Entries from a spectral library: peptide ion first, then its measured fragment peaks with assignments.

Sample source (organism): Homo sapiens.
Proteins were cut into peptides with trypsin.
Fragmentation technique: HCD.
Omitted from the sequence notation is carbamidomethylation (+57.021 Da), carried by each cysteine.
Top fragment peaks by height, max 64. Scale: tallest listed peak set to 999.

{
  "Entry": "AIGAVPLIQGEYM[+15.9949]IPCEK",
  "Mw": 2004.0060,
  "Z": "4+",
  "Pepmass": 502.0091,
  "ms2": [[1143.487, 23], [956.421, 24, "y7"], [892.414, 23], [801.419, 24], [738.315, 23], [646.321, 168, "y5"], [638.345, 65], [627.267, 64, "y10-17^2"], [626.767, 57, "y10-18^2"], [622.391, 133, "b7"], [608.198, 86], [607.221, 23], [595.258, 45], [590.183, 25], [551.356, 26], [544.203, 25], [535.237, 58], [533.239, 999, "y4"], [523.320, 26], [515.226, 28, "y4-18"], [510.589, 23], [509.305, 60, "b6"], [494.294, 29], [480.316, 30], [461.165, 58], [452.285, 86, "int PLIQ"], [436.187, 122, "y3"], [412.256, 181, "b5"], [410.239, 28], [387.133, 87, "int PCE"], [384.259, 70, "a5"], [350.133, 24, "int GEY"], [327.201, 25], [324.227, 27, "int PLI"], [313.186, 85, "b4"], [311.106, 27, "int YM[+15.9949]"], [299.172, 117, "int IQG"], [282.180, 30], [276.155, 68, "y2"], [267.122, 90, "y4^2"], [258.090, 97, "int PC"], [255.157, 56], [242.151, 102, "b3"], [233.130, 23], [230.097, 24, "int PC-28"], [228.134, 84, "int GAV"], [211.144, 187, "int PL"], [201.123, 75], [197.129, 24, "int VP"], [185.129, 172, "b2"], [183.149, 105, "int PL-28"], [183.113, 23], [173.128, 52], [159.076, 25], [157.134, 564, "a2"], [147.113, 124, "y1"], [136.076, 303, "immonium Y"], [133.086, 107], [130.086, 33, "y1-17"], [129.102, 84, "y1-18"], [129.066, 51, "int GA"], [120.081, 64], [115.087, 25], [101.071, 64, "immonium Q"]]
}
Probability: 99%

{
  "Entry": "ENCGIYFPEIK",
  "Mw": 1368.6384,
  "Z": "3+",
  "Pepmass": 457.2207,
  "ms2": [[796.430, 61, "y6"], [720.269, 17, "b6-17"], [692.270, 19], [633.360, 146, "y5"], [629.258, 17], [574.228, 90, "b5"], [557.205, 36, "b5-17"], [556.220, 33, "b5-18"], [546.231, 34, "a5"], [529.213, 43], [528.222, 43], [511.198, 15], [486.292, 618, "y4"], [461.143, 81, "b4"], [451.264, 15], [444.124, 18], [443.134, 131, "b4-18"], [404.121, 18, "b3"], [389.239, 40, "y3"], [386.111, 62, "b3-18"], [374.171, 37, "int FPE"], [371.229, 58, "y3-18"], [370.135, 16], [353.113, 41], [352.124, 134], [351.202, 33], [340.186, 118, "int PEI"], [335.098, 43], [334.111, 20], [331.144, 63, "int CGI"], [325.212, 18], [324.199, 29], [307.105, 16], [303.148, 33], [295.103, 63], [283.143, 81], [277.001, 42], [275.081, 40, "int NC"], [264.615, 57], [260.197, 312, "y2"], [243.650, 130, "y4^2"], [243.133, 20, "int EI"], [242.186, 42, "y2-18"], [227.103, 314, "int PE"], [226.082, 39, "b2-18"], [218.059, 39, "int CG"], [215.139, 30, "int EI-28"], [201.125, 28], [199.107, 56, "int PE-28"], [177.112, 19], [173.129, 38], [173.116, 57], [147.113, 140, "y1"], [143.118, 32], [136.076, 666, "immonium Y"], [133.086, 123], [130.086, 61, "y1-17"], [129.102, 126, "y1-18"], [127.075, 38], [120.081, 999, "immonium F"], [119.049, 32], [103.054, 19], [103.039, 19], [102.055, 37, "a1"]]
}
Probability: 99%

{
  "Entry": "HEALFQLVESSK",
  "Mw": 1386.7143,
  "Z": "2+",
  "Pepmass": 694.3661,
  "ms2": [[1250.664, 225, "y11"], [1174.588, 152], [1173.608, 301], [1121.622, 569, "y10"], [1076.548, 182], [1071.534, 130], [1050.572, 175, "y9"], [977.478, 730], [971.414, 106], [938.500, 176, "b8"], [937.492, 157, "y8"], [891.410, 350], [890.447, 168], [873.397, 137], [839.444, 218, "b7"], [804.380, 64], [803.420, 106], [794.441, 197], [726.357, 156, "b6"], [690.335, 134], [685.361, 176, "p-18^2"], [662.370, 148, "y6"], [657.310, 153], [624.331, 116], [587.305, 631], [578.293, 100], [549.288, 142, "y5"], [496.187, 163], [451.231, 183, "b4"], [450.218, 255, "y4"], [443.263, 180], [420.224, 107, "b7^2"], [338.145, 203, "b3"], [321.179, 210, "y3"], [320.135, 253, "b3-18"], [294.181, 119], [291.101, 118], [284.161, 114], [267.109, 962, "b2"], [258.144, 124], [258.091, 142], [249.098, 285, "b2-18"], [239.116, 312, "a2"], [234.145, 155, "y2"], [229.119, 138, "int VE"], [228.135, 106], [221.103, 95], [215.139, 189], [201.123, 179, "int VE-28"], [199.180, 152], [197.129, 377], [187.144, 455], [187.108, 115], [169.133, 587], [167.081, 99], [147.113, 495, "y1"], [145.097, 99], [136.076, 691], [130.086, 232, "y1-17"], [129.102, 424, "y1-18"], [120.081, 314, "immonium F"], [115.087, 110], [110.072, 999, "immonium H"], [101.071, 168, "immonium Q"]]
}
Probability: 99%